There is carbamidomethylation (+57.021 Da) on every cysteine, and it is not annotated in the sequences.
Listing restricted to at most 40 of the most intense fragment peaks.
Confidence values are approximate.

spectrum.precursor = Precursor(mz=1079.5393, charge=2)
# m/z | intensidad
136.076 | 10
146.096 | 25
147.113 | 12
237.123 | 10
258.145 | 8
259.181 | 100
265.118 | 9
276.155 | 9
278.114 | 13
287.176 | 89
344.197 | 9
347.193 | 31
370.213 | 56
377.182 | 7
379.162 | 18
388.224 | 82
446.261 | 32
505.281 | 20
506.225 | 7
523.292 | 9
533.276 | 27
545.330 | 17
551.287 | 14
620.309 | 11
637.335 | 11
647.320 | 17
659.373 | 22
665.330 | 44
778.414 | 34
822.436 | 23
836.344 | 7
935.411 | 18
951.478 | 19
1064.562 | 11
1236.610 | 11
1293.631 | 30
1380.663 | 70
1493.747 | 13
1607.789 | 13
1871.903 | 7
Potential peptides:
1) (+26.02)-LFTYNISGGDIEYNVVAEK - 0.90
Matched intensity: 91%
Backbone bonds with an ion: 16 of 18
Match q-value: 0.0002
Neutral mass: 2157.064 Da
Peaks accounted for: imm(Y) 136.076 | y1 147.113 | internal TY-CO 237.123 | y2-H2O 258.145 | a2 259.181 | internal TY 265.118 | y2 276.155 | internal YN 278.114 | b2 287.176 | y3 347.193 | b3-H2O 370.213 | internal YNV 377.182 | internal TYN 379.162 | b3 388.224 | y4 446.261 | internal EYNV 506.225 | a4 523.292 | b4-H2O 533.276 | y5 545.330 | b4 551.287 | a5 637.335 | y12^2 647.320 | y6 659.373 | b5 665.330 | b6 778.414 | y7 822.436 | y8 951.478 | y9 1064.562 | y11 1236.610 | y12 1293.631 | y13 1380.663 | y14 1493.747 | y15 1607.789 | y17 1871.903

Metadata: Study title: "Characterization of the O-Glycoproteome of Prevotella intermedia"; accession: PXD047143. The sample comes from Prevotella intermedia ATCC 25611 = DSM 20706. The sample: strain: ATCC 25611. Enzyme: trypsin. Spectra from Orbitrap Fusion Lumos.